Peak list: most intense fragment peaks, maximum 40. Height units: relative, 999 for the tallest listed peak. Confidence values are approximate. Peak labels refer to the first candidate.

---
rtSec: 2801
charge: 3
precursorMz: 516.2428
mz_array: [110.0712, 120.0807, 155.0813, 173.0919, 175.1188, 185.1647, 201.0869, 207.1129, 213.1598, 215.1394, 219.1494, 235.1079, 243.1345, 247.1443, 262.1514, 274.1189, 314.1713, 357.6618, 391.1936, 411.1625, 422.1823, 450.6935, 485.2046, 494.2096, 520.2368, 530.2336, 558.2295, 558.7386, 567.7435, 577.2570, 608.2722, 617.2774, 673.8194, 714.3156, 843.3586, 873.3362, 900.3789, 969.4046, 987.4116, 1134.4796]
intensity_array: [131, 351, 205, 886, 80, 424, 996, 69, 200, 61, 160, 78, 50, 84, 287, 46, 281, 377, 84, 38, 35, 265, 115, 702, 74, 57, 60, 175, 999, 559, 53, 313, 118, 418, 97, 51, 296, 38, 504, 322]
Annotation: y(10)++ = 567.7435, b(2) = 201.0869, a(2) = 173.0919, y(9)++ = 494.2096, y(5) = 577.2570, y(9) = 987.4116, int(LV-CO) = 185.1647, y(6) = 714.3156, y(6)++ = 357.6618, imm(F) = 120.0807, y(10) = 1134.4796, y(11)++ = 617.2774, y(8) = 900.3789, y(2) = 262.1514, b(3) = 314.1713, y(8)++ = 450.6935, int(LV) = 213.1598, y(10)-H2O++ = 558.7386, int(VF-CO) = 219.1494, imm(H) = 110.0712, y(12)++ = 673.8194, y(9)-H2O++ = 485.2046, y(7) = 843.3586, y(3) = 391.1936, int(VF) = 247.1443, y(1) = 175.1188, int(FS) = 235.1079, y(4) = 520.2368, int(FS-CO) = 207.1129, int(EL-CO) = 215.1394, y(11)-H2O++ = 608.2722, int(EL) = 243.1345, int(SGEH) = 411.1625, y(9)-H2O = 969.4046, y(7)++ = 422.1823
Putative IDs:
1. AELVFSGEHGEESR, probability 99%
Modifications: none | Matched intensity: 96% | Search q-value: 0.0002 | Measured neutral mass: 1545.707 Da

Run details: Digestion: trypsin. Instrument: Orbitrap Exploris 480, HCD.